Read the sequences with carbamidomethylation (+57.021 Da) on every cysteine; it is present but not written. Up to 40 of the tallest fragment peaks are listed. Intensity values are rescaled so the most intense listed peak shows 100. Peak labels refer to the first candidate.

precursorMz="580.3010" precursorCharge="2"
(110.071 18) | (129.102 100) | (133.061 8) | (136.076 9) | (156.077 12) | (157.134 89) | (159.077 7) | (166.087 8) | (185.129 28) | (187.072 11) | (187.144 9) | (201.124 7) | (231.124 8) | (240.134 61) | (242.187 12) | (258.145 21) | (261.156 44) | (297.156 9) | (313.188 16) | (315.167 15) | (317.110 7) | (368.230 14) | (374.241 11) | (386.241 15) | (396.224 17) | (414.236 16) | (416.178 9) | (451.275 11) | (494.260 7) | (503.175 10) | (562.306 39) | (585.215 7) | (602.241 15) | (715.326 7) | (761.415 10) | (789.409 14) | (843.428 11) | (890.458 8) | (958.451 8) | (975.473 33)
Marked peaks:
- 133.061: y1 +N
- 261.156: y2 +K
- 374.241: y3 +I
- 789.409: y7
- 975.473: y9 +GE
- 185.129: b2 +AL
- 958.451: y9-17
- 157.134: a2
- 317.110: int. NSD
- 416.178: int. NSDV
Potential peptides: {"ALGENSDVIKN": "almost certain, 99%"}
Mods: none; Calculated monoisotopic mass: 1158.5881 Da; Mass error: -0.5 ppm; Intensity explained: 33%; Neutral mass: 1158.587 Da; Peptide ends: one end was not made by the enzyme; Order not fixed by the main ion series: A1-L2, G3-E4, N5-V8

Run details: Organism(s): Caenorhabditis elegans. Recorded for this sample: strain: syp-4::ha(ie29); gfp::cosa-1(meIs8); genotype: HA-tagged SYP-4, GFP-tagged COSA-1; material: meiotic nuclei from germline; time: young adult (48 hours after L1); medium: peptone-enriched nematode growth medium with E. coli OP50; treatment: bait: anti-HA antibody (SYP-4::HA); extract: anti-HA immunoprecipitation, in-gel digestion. Digested with chymotrypsin.